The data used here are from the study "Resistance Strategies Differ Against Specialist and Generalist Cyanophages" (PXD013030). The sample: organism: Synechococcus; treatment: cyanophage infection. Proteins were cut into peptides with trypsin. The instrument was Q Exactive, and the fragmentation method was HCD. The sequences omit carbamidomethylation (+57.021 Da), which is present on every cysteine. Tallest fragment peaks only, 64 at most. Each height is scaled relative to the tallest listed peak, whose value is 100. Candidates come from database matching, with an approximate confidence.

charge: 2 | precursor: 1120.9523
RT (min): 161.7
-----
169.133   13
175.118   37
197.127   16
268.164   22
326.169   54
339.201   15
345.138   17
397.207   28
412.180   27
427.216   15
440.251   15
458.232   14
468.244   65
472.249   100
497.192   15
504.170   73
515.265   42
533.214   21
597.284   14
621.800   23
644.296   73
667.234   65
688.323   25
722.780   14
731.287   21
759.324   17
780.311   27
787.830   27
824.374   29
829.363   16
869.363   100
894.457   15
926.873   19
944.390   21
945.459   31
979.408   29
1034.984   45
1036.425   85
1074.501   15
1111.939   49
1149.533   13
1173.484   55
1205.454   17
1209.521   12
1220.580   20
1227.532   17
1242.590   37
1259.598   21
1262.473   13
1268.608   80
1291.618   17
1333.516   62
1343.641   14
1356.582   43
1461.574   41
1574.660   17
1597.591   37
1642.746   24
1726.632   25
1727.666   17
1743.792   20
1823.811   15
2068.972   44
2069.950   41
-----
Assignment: SN(-nh3)GFDYLQCHGGYDEGPGER - 70%
Assigned peaks: y15++ 869.36, y10 1036.43, y6 644.30, b5 504.17, b6 667.23, y12 1333.52, y11 1173.48, parent-H2O++ 1111.94, y13 1461.57, y1 175.12, b14 1597.59, y9 979.41, y14++ 787.83, b7 780.31, b15 1726.63, y13++ 731.29, y16++ 926.87, y7 759.32, y14 1574.66, b10 1205.45, y4 458.23, y13-NH3++ 722.78, b11 1262.47